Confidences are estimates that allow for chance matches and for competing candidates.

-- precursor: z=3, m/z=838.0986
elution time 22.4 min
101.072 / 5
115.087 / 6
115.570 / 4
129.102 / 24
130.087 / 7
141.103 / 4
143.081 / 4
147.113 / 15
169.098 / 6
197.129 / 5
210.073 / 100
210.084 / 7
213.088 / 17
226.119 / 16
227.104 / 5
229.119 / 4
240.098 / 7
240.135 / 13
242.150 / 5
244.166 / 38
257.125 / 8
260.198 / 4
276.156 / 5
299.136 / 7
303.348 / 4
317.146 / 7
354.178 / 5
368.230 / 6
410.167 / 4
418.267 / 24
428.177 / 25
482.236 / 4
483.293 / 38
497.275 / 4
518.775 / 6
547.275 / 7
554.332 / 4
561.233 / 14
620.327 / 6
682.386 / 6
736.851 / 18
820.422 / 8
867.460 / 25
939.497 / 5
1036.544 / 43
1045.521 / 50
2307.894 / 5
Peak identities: y1 +K (147.113), y2 +P (244.166), y5 +PAA (483.293), y6 +A (554.332), y7 +Q (682.386), y9 +EQ (939.497), y10 +P (1036.544), y10^2 (518.775), b2 +AA (143.081), b3 +V (242.150), b9 (867.460), y1-H2O (129.102), y1-NH3 (130.087), y4-H2O (368.230), a2 (115.087), internal PAA (240.135), internal PQQ (354.178), internal PQQQ (482.236), Q immonium (101.072)
Top hit: AAVEEKPAAPQQQQPEQQAPAAPK (high, 90%)
PTMs: none; Monoisotopic mass: 2511.2718 Da; Error: +0.9 ppm; Share of listed intensity explained: 41%; Bond coverage: 10 of 23; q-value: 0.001; Precursor neutral mass: 2511.274 Da; Order taken from the database: E4-A9, P10-Q14, E16-Q17, P20-A22

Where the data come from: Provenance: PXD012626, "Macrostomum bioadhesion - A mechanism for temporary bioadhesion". The analysed material came from Macrostomum lignano. Sample details: strain: DV1; material: tail tissue; extract: deglycosylated. The proteins were cleaved with trypsin. Mass spectrometer: Q Exactive. Fragmentation method: HCD.